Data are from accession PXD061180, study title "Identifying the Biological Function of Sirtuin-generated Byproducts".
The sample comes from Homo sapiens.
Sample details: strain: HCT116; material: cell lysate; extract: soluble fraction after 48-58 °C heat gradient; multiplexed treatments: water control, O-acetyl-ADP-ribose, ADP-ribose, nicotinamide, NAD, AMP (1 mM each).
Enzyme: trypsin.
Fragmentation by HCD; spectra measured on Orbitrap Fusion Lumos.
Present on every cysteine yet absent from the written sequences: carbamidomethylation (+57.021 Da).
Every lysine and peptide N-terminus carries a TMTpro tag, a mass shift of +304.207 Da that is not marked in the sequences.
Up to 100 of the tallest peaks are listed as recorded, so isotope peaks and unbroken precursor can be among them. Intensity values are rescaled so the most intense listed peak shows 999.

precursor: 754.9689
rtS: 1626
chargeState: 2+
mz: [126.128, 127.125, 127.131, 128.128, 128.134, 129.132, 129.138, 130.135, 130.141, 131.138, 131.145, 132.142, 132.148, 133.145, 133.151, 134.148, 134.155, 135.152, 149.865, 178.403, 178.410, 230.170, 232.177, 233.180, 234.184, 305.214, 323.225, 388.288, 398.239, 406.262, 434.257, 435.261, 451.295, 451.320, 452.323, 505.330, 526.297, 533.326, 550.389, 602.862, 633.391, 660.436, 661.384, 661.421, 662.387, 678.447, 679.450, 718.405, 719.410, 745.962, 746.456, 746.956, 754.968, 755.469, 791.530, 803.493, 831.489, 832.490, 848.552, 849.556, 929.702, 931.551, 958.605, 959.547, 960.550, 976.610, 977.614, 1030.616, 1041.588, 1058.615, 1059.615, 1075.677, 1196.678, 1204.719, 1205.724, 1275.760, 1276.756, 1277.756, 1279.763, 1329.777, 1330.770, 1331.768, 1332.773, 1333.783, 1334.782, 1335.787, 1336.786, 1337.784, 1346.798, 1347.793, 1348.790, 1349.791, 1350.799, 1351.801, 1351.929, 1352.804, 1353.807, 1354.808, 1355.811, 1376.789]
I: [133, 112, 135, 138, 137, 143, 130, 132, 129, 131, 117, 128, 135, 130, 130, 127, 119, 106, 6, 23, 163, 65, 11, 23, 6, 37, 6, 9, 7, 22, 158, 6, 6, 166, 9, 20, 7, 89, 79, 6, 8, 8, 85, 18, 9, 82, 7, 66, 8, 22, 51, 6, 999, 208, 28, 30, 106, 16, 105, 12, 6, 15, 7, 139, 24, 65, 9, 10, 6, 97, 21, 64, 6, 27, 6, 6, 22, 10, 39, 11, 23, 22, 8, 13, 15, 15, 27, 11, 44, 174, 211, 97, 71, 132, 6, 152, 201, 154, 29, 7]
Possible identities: {"EVQGLQVK": 0.99}
Modifications: only the fixed ones
Formula: C55[13C]14H119N13[15N]4O19
Calculated mass: 1507.9219 Da
Explained intensity: 74%
Bonds covered: 7 of 7
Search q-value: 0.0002
Taxon: Homo sapiens
Measured neutral mass: 1507.923 Da
Fragment matches: reporter = 126.13, reporter = 127.13, reporter = 127.13, reporter = 128.13, reporter = 128.13, reporter = 129.13, reporter = 129.14, reporter = 130.14, reporter = 130.14, reporter = 131.14, reporter = 131.15, reporter = 132.14, reporter = 132.15, reporter = 133.15, reporter = 133.15, reporter = 134.15, reporter = 134.16, reporter = 135.15, whole tag = 305.21, int(VQGL) = 398.24, a1 = 406.26, b1 = 434.26, b1 13C = 435.26, y1 = 451.32, y1 13C = 452.32, a2 = 505.33, b2 = 533.33, y2 = 550.39, a3 = 633.39, y3-18 = 660.44, b3 = 661.38, y3-17 = 661.42, b3 13C = 662.39, y3 = 678.45, y3 13C = 679.45, b4 = 718.41, b4 13C = 719.41, prec-18^2+ = 745.96, prec-17^2+ = 746.46, prec-17^2+ 13C = 746.96, prec^2+ = 754.97, prec^2+ 13C = 755.47, y4 = 791.53, a5 = 803.49, b5 = 831.49, b5 13C = 832.49, y5 = 848.55, y5 13C = 849.56, a6 = 931.55, b6 = 959.55, b6 13C = 960.55, y6 = 976.61, y6 13C = 977.61, a7 = 1030.62, b7-17 = 1041.59, b7 = 1058.62, b7 13C = 1059.62, y7 = 1075.68